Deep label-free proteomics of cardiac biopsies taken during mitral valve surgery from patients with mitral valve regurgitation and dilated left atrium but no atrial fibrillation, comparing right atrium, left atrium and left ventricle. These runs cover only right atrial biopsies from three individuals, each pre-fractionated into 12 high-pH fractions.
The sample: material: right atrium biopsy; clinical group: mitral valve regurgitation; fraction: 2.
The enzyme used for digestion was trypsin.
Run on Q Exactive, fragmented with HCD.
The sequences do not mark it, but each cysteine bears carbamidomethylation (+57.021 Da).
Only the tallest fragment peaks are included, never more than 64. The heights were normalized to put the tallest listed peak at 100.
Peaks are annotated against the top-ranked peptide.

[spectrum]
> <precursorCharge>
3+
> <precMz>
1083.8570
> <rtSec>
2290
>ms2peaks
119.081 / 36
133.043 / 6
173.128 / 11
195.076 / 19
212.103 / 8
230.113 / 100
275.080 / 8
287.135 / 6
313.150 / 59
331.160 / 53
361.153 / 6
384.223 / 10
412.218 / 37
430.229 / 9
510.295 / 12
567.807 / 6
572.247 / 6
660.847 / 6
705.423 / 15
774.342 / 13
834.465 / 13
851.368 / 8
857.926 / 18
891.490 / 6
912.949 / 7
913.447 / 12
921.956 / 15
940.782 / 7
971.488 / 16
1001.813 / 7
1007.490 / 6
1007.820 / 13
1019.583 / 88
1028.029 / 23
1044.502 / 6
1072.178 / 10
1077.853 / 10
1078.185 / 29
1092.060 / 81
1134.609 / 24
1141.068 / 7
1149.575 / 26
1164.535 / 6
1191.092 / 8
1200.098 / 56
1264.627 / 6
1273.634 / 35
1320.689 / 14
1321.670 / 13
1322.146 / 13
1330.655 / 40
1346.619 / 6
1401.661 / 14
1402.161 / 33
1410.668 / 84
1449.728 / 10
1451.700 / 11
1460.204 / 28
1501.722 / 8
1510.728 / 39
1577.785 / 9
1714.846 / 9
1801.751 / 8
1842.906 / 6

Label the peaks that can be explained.
133.043: C(cam) immonium | 212.103: b2-H2O | 230.113: b2 | 275.080: internal CN | 313.150: b3-H2O | 331.160: b3 | 361.153: internal TVC | 412.218: b4-H2O | 430.229: b4 | 510.295: y9^2 | 567.807: y10^2 | 572.247: b5-H2O | 660.847: y11^2 | 705.423: y6 | 834.465: y7 | 851.368: b7 | 857.926: y14^2 | 912.949: y15-H2O^2 | 913.447: y15-NH3^2 | 921.956: y15^2 | 971.488: y16^2 | 1007.490: y26^3 | 1007.820: y26^3+i | 1019.583: y9 | 1028.029: y17^2 | 1077.853: p-H2O^3 | 1078.185: p-NH3^3 | 1092.060: y19^2 | 1134.609: y10 | 1141.068: y20-NH3^2 | 1149.575: y20^2 | 1191.092: y21-H2O^2 | 1200.098: y21^2 | 1264.627: y22-H2O^2 | 1273.634: y22^2 | 1320.689: y11 | 1322.146: y23-NH3^2 | 1330.655: y23^2 | 1401.661: y24-H2O^2 | 1402.161: y24-NH3^2 | 1410.668: y24^2 | 1449.728: y12 | 1451.700: y25-NH3^2 | 1460.204: y25^2 | 1501.722: y26-H2O^2 | 1510.728: y26^2 | 1577.785: y13 | 1714.846: y14 | 1842.906: y15

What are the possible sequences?
TQTVCNFTDGALVQHQEWDGKESTITRK
Confidence in the match: very strong